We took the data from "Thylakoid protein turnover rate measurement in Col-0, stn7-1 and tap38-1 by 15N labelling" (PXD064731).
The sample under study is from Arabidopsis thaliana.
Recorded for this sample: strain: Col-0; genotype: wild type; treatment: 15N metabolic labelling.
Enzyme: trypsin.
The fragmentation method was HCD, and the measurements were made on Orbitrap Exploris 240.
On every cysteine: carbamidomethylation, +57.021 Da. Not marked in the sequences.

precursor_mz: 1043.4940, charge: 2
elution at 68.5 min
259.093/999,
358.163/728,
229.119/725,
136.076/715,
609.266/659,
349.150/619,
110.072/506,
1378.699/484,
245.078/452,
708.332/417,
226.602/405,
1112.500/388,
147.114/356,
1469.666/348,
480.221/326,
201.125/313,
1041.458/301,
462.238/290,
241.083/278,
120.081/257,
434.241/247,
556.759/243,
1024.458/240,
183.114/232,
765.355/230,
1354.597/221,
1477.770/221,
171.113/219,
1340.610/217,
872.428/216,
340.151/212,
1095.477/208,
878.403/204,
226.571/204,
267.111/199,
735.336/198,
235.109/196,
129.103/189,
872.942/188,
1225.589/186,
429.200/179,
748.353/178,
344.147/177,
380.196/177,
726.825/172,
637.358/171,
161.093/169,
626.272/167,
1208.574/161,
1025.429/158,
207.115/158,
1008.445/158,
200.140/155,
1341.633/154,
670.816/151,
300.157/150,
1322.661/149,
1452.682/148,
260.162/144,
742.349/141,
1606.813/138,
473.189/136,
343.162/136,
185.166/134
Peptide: YANISTNNYALDEVEEVAA 99%
Modifications: none; Elemental formula: C90H136N22O35; Calculated mass: 2084.9538 Da; Share of listed intensity explained: 35%; Bond coverage: 11 of 18; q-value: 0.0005; Precursor neutral mass: 2084.973 Da; Cleavage: one end was not made by the enzyme; Order not shown by the fragments: Y1-A2, S5-N8, V14-E16
Annotated peaks: 161.09 y2; 260.16 y3; 1208.57 y11; 235.11 b2; 349.15 b3; 462.24 b4; 878.40 b8; 1041.46 b9; 1112.50 b10; 1225.59 b11; 1340.61 b12; 1469.67 b13; 1095.48 b10-NH3; 207.12 a2; 434.24 a4; 300.16 int ALD; 340.15 int LDE-H2O; 344.15 int DEV; 358.16 int LDE; 429.20 int ALDE; 473.19 int DEVE; 136.08 Imm-Y